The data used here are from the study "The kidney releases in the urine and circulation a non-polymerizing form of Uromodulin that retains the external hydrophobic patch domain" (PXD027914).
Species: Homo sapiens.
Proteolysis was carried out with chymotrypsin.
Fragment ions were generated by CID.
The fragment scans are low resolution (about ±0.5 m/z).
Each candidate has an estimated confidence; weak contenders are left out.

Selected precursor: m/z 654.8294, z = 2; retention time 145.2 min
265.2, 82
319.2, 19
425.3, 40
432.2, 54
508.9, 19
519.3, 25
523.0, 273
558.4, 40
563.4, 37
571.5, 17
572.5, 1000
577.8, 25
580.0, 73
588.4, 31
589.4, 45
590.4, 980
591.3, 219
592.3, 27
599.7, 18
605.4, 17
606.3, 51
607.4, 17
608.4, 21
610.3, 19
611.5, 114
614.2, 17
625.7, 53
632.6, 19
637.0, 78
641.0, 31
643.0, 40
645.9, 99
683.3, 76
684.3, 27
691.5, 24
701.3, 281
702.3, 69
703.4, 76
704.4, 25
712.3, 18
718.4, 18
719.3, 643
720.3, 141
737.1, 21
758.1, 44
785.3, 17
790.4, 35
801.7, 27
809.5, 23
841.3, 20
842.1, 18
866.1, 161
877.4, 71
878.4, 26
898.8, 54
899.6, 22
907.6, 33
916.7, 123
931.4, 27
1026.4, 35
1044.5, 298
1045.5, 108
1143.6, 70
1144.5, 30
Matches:
1. C[Carbamidomethyl]SAISSLPDIVF: high
Formula: C58H93N13O19S; Calculated mass: 1307.6431 Da; Precursor error: +0.8 ppm; Intensity explained: 56%; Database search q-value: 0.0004; Peptide ends: one end was not made by the enzyme; Stretches of unproven order: C1-I4, P8-D9
Labelled peaks: 265.2 [y(2)], 590.4 [y(5)], 703.4 [y(6)], 790.4 [y(7)], 877.4 [y(8)], 432.2 [b(4)], 519.3 [b(5)], 606.3 [b(6)], 719.3 [b(7)], 931.4 [b(9)], 1044.5 [b(10)], 1143.6 [b(11)], 588.4 [b(6)-H2O], 701.3 [b(7)-H2O], 1026.4 [b(10)-H2O], 645.9 [prec-H2O^2+], 591.3 [y(5) iso1], 607.4 [b(6) iso1], 702.3 [b(7)-H2O iso1], 704.4 [y(6) iso1], 720.3 [b(7) iso1], 878.4 [y(8) iso1], 1045.5 [b(10) iso1], 1144.5 [b(11) iso1]